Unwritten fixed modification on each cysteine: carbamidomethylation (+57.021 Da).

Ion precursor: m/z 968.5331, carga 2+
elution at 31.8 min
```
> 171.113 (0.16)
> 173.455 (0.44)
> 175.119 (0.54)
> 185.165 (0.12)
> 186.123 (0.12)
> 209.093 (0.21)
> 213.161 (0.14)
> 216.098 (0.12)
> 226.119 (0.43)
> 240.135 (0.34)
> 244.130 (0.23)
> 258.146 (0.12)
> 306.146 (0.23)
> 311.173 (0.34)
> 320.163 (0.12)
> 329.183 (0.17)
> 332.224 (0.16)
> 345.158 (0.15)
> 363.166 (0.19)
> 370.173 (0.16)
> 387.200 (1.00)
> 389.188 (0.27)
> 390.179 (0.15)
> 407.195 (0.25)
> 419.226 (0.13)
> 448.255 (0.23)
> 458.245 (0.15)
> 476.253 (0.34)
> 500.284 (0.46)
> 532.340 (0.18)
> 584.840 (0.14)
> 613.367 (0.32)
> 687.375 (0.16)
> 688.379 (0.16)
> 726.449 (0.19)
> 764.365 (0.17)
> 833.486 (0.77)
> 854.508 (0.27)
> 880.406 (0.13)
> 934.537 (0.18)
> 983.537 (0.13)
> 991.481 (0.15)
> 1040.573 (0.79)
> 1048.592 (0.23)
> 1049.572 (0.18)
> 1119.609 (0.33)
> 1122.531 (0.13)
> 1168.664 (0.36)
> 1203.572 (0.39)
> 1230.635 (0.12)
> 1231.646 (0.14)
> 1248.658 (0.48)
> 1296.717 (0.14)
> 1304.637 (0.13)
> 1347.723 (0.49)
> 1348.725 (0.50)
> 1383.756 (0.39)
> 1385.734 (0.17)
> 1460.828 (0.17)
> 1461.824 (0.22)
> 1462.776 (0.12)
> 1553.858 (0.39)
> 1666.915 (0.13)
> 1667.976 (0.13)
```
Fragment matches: 332.224 is y3, 532.340 is y5, 833.486 is y8, 934.537 is y9, 1048.592 is y10, 1119.609 is y11, 1248.658 is y12, 1347.723 is y13, 1460.828 is y14, 171.113 is b2, 258.146 is b3, 329.183 is b4, 476.253 is b5, 1230.635 is y12-18, 1231.646 is y12-17, 240.135 is b3-18, 311.173 is b4-18, 458.245 is b5-18, 448.255 is a5, 306.146 is int. SAF, 370.173 is int. NTPG, 419.226 is int. ISAF, 1348.725 is y13 13C, 1461.824 is y14 13C
Ranking:
* GISAFIVEANTPGFSIGKK (prob. 99%)
Precursor error: +2.6 ppm
Backbone bonds with an ion: 12 of 18
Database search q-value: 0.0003
Source protein: Acyl-CoA dehydrogenase, C-terminal domain protein (bcd2, D5RDU9)
Precursor neutral mass: 1935.052 Da
Stretches of unproven order: G1-I2, P12-F14, S15-I16, G17-K19
Probable co-eluting peptide: DKYGTSLDQNLLGISQKGEQIIIPDR [z=3] - 175.119 is y1, 244.130 is b2, 387.200 is y3, 407.195 is b3, 500.284 is y4, 613.367 is y5, 726.449 is y6, 854.508 is y7, 880.406 is b8, 1040.573 is y9, 1168.664 is y10, 1383.756 is y12, 1553.858 is y14

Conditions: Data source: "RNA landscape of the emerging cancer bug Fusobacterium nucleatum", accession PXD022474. Source organism: Fusobacterium nucleatum subsp. nucleatum ATCC 23726. Experimental condition: strain: ATCC 23726. For digestion, trypsin was used. MS instrument: Orbitrap Fusion | fragmentation: HCD.